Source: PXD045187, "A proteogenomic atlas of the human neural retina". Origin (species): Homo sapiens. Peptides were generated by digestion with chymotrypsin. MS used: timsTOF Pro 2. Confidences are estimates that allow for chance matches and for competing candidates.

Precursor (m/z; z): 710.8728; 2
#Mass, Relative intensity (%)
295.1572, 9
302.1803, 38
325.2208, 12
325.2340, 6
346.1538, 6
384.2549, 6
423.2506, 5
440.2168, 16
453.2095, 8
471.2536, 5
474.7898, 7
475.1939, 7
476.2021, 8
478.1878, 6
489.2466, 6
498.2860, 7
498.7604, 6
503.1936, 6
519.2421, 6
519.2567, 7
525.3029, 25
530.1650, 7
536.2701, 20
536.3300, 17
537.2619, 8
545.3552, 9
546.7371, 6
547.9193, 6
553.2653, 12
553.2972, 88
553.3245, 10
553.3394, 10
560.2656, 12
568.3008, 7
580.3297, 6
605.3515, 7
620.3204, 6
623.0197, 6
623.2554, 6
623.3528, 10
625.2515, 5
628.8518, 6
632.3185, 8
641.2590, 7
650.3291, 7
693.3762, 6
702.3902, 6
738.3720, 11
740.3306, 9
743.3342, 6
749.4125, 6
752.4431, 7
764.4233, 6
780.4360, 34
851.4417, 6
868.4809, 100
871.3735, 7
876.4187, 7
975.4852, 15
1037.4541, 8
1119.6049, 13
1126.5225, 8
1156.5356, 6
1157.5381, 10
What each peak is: b5 at 553.27; b6-H2O at 632.32; b6 at 650.33; y8-NH3 at 851.44; y8 at 868.48; b8 at 876.42; b9 at 975.49
Rank 1: NNPNIPPEVISNL
Estimated probability: 90%
Other possibilities: none
Molecular formula: C62H101N17O21; Theoretical neutral mass: 1419.7358 Da; Precursor error: -3.3 ppm; Intensity explained: 20%; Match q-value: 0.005; From protein: Myelin expression factor 2 (MYEF2, Q9P2K5); Residues: 214-226; Precursor neutral mass: 1419.731 Da; Order not fixed by the main ion series: N1-I5, P7-E8, I10-L13